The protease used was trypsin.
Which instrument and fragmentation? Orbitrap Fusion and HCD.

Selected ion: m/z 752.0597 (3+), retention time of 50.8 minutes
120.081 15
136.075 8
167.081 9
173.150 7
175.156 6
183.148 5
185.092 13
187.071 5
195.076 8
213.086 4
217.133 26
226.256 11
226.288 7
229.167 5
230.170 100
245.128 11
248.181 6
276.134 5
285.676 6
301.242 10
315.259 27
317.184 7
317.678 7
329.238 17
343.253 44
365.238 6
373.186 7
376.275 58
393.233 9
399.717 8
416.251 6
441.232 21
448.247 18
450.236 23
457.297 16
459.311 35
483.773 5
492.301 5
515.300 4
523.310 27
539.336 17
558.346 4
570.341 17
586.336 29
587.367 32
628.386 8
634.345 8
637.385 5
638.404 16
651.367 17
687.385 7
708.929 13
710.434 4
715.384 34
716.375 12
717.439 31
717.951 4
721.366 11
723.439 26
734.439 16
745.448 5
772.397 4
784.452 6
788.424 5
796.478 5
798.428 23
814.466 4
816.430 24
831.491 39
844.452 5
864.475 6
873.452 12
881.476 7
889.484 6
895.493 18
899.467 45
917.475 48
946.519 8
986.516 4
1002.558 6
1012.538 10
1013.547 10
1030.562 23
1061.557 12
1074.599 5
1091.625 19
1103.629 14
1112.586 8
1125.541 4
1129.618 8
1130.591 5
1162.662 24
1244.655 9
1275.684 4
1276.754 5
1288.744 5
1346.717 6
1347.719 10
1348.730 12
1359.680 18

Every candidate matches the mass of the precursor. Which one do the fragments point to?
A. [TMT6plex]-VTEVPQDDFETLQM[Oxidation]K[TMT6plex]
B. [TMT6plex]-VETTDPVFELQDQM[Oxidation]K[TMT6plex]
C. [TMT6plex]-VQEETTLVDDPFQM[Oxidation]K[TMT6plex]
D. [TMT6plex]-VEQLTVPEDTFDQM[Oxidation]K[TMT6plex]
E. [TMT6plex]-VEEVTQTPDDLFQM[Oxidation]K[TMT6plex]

The answer is C. Per candidate, the matched b and y ions number 4 for A, 4 for B, 18 for C, 5 for D and 6 for E.

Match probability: 99%
Peaks accounted for: 120.08 -> imm(F), 230.17 -> whole tag, 301.24 -> a1, 317.68 -> y3-NH3++, 329.24 -> b1, 373.19 -> internal-PFQ, 376.28 -> y1, 399.72 -> y4++, 416.25 -> y5-CH4SO++, 448.25 -> y5++, 457.30 -> b2, 459.31 -> y2-CH4SO, 523.31 -> y2, 558.35 -> a3, 586.34 -> b3, 587.37 -> y3-CH4SO, 634.35 -> y3-NH3, 651.37 -> y3, 687.39 -> a4, 715.38 -> b4, 734.44 -> y4-CH4SO, 798.43 -> y4, 816.43 -> b5, 831.49 -> y5-CH4SO, 889.48 -> a6, 895.49 -> y5, 899.47 -> b6-H2O, 917.48 -> b6, 946.52 -> y6-CH4SO, 1002.56 -> a7, 1012.54 -> b7-H2O, 1013.55 -> b7-H2O iso1, 1030.56 -> b7, 1125.54 -> y7, 1129.62 -> b8, 1244.66 -> b9, 1359.68 -> b10